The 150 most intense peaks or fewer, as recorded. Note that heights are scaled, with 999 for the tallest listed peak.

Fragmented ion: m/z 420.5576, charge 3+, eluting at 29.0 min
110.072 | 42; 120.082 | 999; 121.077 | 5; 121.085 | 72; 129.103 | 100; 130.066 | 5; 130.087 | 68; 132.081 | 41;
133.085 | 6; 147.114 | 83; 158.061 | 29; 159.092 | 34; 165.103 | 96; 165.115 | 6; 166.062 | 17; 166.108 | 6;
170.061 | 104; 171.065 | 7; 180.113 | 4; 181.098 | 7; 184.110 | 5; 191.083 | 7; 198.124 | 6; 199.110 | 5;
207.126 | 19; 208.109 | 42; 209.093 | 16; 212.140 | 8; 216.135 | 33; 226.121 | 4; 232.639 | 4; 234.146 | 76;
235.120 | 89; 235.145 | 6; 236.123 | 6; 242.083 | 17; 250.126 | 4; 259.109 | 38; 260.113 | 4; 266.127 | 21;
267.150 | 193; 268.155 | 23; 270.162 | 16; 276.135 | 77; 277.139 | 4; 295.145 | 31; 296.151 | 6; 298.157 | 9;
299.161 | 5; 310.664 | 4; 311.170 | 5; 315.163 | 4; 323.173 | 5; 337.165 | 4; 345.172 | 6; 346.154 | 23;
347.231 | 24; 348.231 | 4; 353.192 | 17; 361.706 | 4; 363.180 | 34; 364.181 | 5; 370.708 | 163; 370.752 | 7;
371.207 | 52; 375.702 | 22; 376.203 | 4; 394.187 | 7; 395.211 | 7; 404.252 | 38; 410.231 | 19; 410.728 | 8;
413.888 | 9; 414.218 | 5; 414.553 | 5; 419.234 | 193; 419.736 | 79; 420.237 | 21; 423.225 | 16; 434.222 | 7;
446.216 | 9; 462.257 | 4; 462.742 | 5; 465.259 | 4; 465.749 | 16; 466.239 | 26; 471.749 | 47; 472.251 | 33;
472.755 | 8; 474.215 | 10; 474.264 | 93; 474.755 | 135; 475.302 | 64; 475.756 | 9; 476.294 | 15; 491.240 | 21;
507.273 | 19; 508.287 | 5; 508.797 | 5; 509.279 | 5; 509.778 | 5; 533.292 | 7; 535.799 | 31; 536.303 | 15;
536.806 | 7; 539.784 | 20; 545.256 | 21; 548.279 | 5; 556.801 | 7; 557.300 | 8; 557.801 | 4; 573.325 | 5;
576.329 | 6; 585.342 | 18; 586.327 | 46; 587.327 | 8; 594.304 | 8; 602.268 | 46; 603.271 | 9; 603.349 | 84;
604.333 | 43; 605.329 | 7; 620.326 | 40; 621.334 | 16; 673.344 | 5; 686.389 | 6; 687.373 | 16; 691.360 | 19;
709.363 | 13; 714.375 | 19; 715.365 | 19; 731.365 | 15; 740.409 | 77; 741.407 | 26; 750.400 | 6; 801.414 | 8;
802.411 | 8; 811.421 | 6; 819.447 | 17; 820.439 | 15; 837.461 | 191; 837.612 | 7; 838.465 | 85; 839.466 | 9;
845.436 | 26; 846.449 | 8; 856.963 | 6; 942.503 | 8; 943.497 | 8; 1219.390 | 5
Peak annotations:
147.114  y1
234.146  y2
347.231  y3
404.252  y4
603.349  y6
740.409  y7
370.708  y7(2+)
837.461  y8
556.801  y10(2+)
295.145  b2
129.103  y1-18
130.087  y1-17
216.135  y2-18
165.115  y3-18(2+)
585.342  y6-18
586.327  y6-17
361.706  y7-18(2+)
819.447  y8-18
820.439  y8-17
410.231  y8-18(2+)
474.264  y9-18(2+)
474.755  y9-17(2+)
548.279  b10-18(2+)
267.150  a2
395.211  a3
198.124  internal QP-28
207.126  internal PH-28
226.121  internal QP
235.120  internal PH
266.127  internal HQ
276.135  internal FQ
337.165  internal HQA
363.180  internal QPH
394.187  internal HQAG
491.240  internal QPHQ
110.072  imm. H
120.082  imm. F
121.085  imm. F+i
236.123  internal PH+i
268.155  a2+i
277.139  internal FQ+i
296.151  b2+i
364.181  internal QPH+i
371.207  y7(2+)+i
557.300  y10(2+)+i
557.801  y10(2+)+2i
587.327  y6-17+i
741.407  y7+i
838.465  y8+i
839.466  y8+2i
Rank 1: FFQPHQAGLSK
Chance of being right: 99%
Chemical formula: C59H86N16O15
Precursor error: +4.1 ppm
Explained intensity: 64%
From protein: Ubiquitin-like modifier-activating enzyme 5 (UBA5, Q9GZZ9)
Residues: 117-127
Organism: Homo sapiens
Residues the ladder does not order: Q6-A7

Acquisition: Species sampled: Homo sapiens. Fragmented using HCD.